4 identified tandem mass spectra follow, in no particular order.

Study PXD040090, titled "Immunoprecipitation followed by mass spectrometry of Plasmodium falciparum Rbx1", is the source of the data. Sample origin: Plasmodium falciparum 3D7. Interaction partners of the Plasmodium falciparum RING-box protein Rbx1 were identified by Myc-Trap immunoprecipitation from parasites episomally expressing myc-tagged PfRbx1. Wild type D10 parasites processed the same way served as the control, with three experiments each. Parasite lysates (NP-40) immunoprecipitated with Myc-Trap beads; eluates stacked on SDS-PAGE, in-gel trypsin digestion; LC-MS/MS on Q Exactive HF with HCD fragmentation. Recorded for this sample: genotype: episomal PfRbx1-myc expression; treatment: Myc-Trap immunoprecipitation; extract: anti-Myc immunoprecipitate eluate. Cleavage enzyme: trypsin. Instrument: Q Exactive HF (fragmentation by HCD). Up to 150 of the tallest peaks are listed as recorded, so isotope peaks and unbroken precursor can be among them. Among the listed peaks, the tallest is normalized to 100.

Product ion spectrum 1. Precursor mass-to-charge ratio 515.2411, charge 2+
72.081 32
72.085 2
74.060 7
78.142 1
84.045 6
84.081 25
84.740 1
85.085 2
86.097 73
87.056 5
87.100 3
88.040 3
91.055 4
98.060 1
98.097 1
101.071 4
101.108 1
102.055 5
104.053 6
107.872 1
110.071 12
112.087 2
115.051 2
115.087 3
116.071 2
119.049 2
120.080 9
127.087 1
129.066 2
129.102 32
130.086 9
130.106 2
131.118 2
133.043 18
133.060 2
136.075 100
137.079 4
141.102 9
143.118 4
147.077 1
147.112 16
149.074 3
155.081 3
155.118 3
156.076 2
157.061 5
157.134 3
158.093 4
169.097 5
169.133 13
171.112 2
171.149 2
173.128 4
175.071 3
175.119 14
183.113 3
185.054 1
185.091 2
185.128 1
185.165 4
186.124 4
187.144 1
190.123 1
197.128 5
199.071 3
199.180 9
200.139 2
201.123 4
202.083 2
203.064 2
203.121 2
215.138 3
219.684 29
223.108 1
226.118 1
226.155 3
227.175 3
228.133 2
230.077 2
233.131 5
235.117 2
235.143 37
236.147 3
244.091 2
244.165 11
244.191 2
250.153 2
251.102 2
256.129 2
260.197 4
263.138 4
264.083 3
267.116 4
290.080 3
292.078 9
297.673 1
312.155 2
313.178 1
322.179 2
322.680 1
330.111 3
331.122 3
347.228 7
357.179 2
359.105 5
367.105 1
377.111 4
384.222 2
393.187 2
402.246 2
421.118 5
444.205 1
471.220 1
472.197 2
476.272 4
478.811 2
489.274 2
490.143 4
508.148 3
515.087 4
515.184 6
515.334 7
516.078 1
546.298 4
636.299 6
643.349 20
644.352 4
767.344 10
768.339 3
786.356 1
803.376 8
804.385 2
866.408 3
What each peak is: 72.081 V immonium | 84.045 E-H2O immonium | 84.081 K-NH3 immonium | 85.085 K-NH3 immonium 13C | 86.097 L/I immonium | 87.100 L/I immonium 13C | 101.108 K immonium | 102.055 E immonium | 104.053 M immonium | 129.102 y1-H2O | 130.086 y1-NH3 | 130.106 y1-H2O 13C | 133.043 C(cam) immonium | 136.075 Y immonium | 137.079 Y immonium 13C | 147.112 y1 | 173.128 internal SL-CO | 183.113 internal SL-H2O | 201.123 internal SL | 235.143 a2 | 236.147 a2 13C | 260.197 y2 | 263.138 b2 | 264.083 internal MC[+57.0215]-CO | 290.080 internal C[+57.0215]E | 292.078 internal MC[+57.0215] | 347.228 y3 | 377.111 internal C[+57.0215]ES | 421.118 internal MC[+57.0215]E | 476.272 y4 | 508.148 internal MC[+57.0215]ES | 636.299 y5 | 767.344 y6 | 866.408 y7
Peptide: YVMC[+57.0215]ESLK
Est. probability: 0.99
Monoisotopic mass: 1028.4671 Da
Error: +0.5 ppm
Bond coverage: 7 of 7
Measured neutral mass: 1028.468 Da
Order taken from the database: none

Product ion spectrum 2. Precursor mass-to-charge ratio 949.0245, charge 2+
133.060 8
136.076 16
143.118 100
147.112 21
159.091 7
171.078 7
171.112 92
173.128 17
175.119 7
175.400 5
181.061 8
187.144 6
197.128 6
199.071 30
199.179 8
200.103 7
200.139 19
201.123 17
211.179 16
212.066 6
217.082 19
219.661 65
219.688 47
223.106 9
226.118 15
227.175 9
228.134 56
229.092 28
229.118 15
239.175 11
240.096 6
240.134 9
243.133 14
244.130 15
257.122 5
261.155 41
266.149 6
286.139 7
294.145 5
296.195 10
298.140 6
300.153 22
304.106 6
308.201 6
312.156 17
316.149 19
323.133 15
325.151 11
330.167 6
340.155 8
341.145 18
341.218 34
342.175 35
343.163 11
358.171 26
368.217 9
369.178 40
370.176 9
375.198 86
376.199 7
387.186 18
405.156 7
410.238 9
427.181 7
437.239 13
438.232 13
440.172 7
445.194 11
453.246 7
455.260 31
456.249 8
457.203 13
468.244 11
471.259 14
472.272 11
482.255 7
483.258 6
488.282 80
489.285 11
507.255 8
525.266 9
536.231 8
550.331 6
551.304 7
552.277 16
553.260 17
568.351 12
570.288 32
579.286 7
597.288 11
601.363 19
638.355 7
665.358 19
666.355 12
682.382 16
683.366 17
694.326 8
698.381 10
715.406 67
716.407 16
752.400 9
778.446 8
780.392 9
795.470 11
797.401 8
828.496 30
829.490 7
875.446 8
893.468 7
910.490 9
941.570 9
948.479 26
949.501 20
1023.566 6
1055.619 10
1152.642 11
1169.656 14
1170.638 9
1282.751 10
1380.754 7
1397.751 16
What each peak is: 143.118 a2 | 147.112 y1 | 171.112 b2 | 173.128 internal SI-CO | 199.071 internal ES-H2O | 199.179 internal LI-CO | 200.139 internal LN-CO | 201.123 internal SI | 217.082 internal ES | 227.175 internal LI | 228.134 internal LN | 229.092 internal NN | 229.118 internal ID | 243.133 internal LE | 244.130 y2-NH3 | 261.155 y2 | 298.140 internal SID-H2O | 300.153 b3 | 312.156 internal LES-H2O | 316.149 internal SID | 330.167 internal LES | 341.218 internal NLI | 342.175 internal LNN | 343.163 internal DLN | 358.171 y3-NH3 | 369.178 b4-H2O | 375.198 y3 | 376.199 y3 13C | 387.186 b4 | 445.194 internal ESID | 455.260 internal LNNL | 457.203 internal DLNN | 471.259 y4-NH3 | 482.255 b5-H2O | 488.282 y4 | 489.285 y4 13C | 597.288 b6-H2O | 601.363 y5 | 698.381 y6-NH3 | 715.406 y6 | 716.407 y6 13C | 828.496 y7 | 941.570 y8 | 1055.619 y9 | 1152.642 y10-NH3 | 1169.656 y10 | 1282.751 y11 | 1380.754 y12-NH3
Peptide: GLESIDLNNLINIINNK
Est. probability: 0.99
Monoisotopic mass: 1896.0316 Da
Error: +1.5 ppm
Bond coverage: 14 of 16
Measured neutral mass: 1896.034 Da
Order taken from the database: G1-L2, I5-D6

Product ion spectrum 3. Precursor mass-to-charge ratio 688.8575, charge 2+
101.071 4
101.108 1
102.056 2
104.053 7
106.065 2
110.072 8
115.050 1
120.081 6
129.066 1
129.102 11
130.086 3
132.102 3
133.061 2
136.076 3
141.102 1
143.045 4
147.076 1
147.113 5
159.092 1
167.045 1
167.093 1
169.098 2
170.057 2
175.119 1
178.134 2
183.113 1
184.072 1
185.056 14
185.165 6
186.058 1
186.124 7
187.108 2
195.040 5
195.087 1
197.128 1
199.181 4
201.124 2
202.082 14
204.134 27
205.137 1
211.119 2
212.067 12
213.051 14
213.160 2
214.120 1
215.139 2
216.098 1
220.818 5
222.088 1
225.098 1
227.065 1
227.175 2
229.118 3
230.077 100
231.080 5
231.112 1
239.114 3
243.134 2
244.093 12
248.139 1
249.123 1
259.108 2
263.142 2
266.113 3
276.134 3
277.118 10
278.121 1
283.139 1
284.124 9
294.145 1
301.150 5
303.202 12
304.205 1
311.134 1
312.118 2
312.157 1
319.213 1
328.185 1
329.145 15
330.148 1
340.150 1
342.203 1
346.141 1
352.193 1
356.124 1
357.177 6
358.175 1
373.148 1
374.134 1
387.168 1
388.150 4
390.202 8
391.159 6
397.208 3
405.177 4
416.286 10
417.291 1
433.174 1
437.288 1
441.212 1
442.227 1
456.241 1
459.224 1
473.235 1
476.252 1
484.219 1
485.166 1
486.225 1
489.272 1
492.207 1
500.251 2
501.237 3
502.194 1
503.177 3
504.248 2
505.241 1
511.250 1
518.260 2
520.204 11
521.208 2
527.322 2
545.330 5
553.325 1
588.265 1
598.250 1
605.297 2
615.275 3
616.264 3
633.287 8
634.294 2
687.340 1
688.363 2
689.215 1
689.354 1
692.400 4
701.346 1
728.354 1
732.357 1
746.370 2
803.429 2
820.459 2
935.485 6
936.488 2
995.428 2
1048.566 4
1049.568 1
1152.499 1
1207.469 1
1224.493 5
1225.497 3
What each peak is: 101.071 Q immonium | 101.108 K immonium | 102.056 E immonium | 120.081 F immonium | 129.102 y1-H2O | 130.086 y1-NH3 | 147.113 y1 | 185.165 internal VL-CO | 186.124 y2-H2O | 187.108 y2-NH3 | 201.124 internal LD-CO | 202.082 a2 | 204.134 y2 | 205.137 y2 13C | 212.067 b2-H2O | 213.051 b2-NH3 | 213.160 internal VL | 214.120 internal NV | 215.139 internal EL-CO | 216.098 internal DQ-CO | 229.118 internal LD | 230.077 b2 | 231.080 b2 13C | 243.134 internal EL | 244.093 internal DQ | 248.139 internal QF-CO | 249.123 internal FE-CO | 259.108 internal FE-H2O | 276.134 internal QF | 277.118 internal FE | 278.121 internal FE 13C | 301.150 a3 | 303.202 y3 | 304.205 y3 13C | 311.134 b3-H2O | 312.118 b3-NH3 | 328.185 internal VLD | 329.145 b3 | 330.148 b3 13C | 342.203 internal ELV | 357.177 internal LDQ | 387.168 internal QFE-H2O | 390.202 internal FEL | 391.159 internal DQF | 405.177 internal QFE | 416.286 y4 | 417.291 y4 13C | 442.227 b4 | 489.272 internal FELV | 504.248 internal LDQF | 518.260 internal QFEL | 520.204 internal DQFE | 521.208 internal DQFE 13C | 527.322 y5-H2O | 545.330 y5 | 692.400 y6 | 803.429 y7-NH3 | 820.459 y7 | 935.485 y8 | 936.488 y8 13C | 1048.566 y9 | 1049.568 y9 13C
Peptide: DNVLDQFELVGK
Est. probability: 0.99
Monoisotopic mass: 1375.6983 Da
Error: +1.5 ppm
Bond coverage: 10 of 11
Measured neutral mass: 1375.700 Da
Order taken from the database: D1-N2

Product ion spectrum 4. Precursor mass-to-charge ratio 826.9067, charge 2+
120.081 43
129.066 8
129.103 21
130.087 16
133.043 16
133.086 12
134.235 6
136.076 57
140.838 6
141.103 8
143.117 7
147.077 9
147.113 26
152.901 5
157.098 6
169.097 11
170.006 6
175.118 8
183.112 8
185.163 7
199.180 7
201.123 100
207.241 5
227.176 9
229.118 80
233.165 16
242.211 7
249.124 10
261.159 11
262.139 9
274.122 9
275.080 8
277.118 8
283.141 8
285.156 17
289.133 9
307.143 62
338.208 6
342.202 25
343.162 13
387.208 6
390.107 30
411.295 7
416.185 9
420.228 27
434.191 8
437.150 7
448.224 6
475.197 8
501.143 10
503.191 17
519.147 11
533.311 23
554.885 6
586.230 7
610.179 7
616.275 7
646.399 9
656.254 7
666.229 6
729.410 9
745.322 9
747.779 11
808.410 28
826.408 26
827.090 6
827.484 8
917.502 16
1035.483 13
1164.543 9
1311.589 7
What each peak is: 120.081 F immonium | 129.103 y1-H2O | 130.087 y1-NH3 | 133.043 C(cam) immonium | 147.113 y1 | 199.180 internal LI-CO | 201.123 a2 | 227.176 internal LI | 229.118 b2 | 233.165 internal IF-CO | 249.124 internal FE-CO | 261.159 internal IF | 274.122 internal IC[+57.0215] | 275.080 internal C[+57.0215]N | 277.118 internal FE | 289.133 y2-H2O | 307.143 y2 | 342.202 b3 | 343.162 internal NDI | 387.208 internal LIC[+57.0215] | 390.107 internal C[+57.0215]ND | 420.228 y3 | 437.150 internal FEC[+57.0215] | 503.191 internal C[+57.0215]NDI | 519.147 internal EC[+57.0215]ND | 533.311 y4 | 646.399 y5 | 1164.543 y9
Peptide: DLIFEC[+57.0215]NDILIC[+57.0215]K
Est. probability: 0.99
Monoisotopic mass: 1651.7950 Da
Error: +2.3 ppm
Bond coverage: 8 of 12
Measured neutral mass: 1651.799 Da
Order taken from the database: D1-L2, E5-D8